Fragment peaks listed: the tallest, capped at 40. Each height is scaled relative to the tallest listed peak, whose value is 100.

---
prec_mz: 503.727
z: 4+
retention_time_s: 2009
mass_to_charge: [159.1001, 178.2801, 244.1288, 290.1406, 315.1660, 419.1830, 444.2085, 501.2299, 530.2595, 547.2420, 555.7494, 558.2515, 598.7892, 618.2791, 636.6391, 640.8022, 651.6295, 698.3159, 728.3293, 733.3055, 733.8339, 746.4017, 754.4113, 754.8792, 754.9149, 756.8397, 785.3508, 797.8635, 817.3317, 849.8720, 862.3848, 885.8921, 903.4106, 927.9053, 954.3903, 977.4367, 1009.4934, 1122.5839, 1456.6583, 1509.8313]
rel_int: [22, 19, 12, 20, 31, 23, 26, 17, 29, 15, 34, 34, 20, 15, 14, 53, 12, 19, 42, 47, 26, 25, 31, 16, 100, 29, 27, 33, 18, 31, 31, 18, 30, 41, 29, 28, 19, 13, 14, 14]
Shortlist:
#1 EPAEGGDGSHRLGDAQEMR (confidence 0.99)
Cleavages seen: 14 of 18
Peaks accounted for:
z1: 159.1001
c2: 244.1288
z2: 290.1406
c3: 315.1660
z3: 419.1830
c4: 444.2085
c5: 501.2299
z9++: 530.2595
z4: 547.2420
c11++: 555.7494
c6: 558.2515
z10++: 598.7892
z5: 618.2791
c13++: 640.8022
c14++: 698.3159
z13++: 728.3293
z6: 733.3055
c15++: 733.8339
z14++: 756.8397
z15++: 785.3508
c16++: 797.8635
c9: 817.3317
z16++: 849.8720
c17++: 862.3848
z8: 903.4106
c18++: 927.9053
c10: 954.3903
z13+H: 1456.6583

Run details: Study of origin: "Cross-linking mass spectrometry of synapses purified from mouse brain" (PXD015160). Organism of origin: Mus musculus. Cross-linking mass spectrometry of mouse hippocampal synaptosomes cross-linked with DSSO to map synaptic protein complexes. Three biologically independent replicates were analysed, each fractionated by strong cation exchange. Conditions of this sample: material: hippocampal synaptosomes; treatment: DSSO cross-linking. The digesting enzyme was trypsin. The peptide ions were fragmented by ETD; the mass spectrometer was LTQ Orbitrap.